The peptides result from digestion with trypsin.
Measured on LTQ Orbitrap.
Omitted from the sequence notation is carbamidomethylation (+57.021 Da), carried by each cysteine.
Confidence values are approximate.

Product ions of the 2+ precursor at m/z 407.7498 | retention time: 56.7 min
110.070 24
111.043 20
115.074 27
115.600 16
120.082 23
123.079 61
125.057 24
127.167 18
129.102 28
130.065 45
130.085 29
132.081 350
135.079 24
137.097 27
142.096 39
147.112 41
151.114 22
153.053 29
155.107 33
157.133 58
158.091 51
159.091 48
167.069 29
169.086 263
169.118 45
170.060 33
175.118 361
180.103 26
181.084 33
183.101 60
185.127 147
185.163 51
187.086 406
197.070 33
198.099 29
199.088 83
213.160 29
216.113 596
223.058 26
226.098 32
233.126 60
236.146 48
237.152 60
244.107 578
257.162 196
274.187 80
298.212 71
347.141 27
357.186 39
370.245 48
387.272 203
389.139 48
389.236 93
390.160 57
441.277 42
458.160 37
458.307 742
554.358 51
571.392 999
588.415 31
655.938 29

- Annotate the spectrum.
  175.12 y1, 274.19 y2, 387.27 y3, 458.31 y4, 571.39 y5, 244.11 b2, 357.19 b3, 158.09 y1-17, 257.16 y2-17, 370.25 y3-17, 441.28 y4-17, 554.36 y5-17, 226.10 b2-18, 216.11 a2, 157.13 int(LA-28), 185.13 int(LA), 185.16 int(IV-28), 213.16 int(IV), 298.21 int(LAI), 159.09 W immonium

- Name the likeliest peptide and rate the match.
    GWLAIVR (0.95)

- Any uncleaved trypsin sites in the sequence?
  None.

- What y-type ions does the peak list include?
  y1, y2, y3, y4 and y5.

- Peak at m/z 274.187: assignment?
  Ion y2 is the peak at m/z 274.187: the last 2 residues (VR), charge 1+.

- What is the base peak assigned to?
  You are looking at y5 at m/z 571.392, which corresponds to the last 5 residues (LAIVR), charge 1+.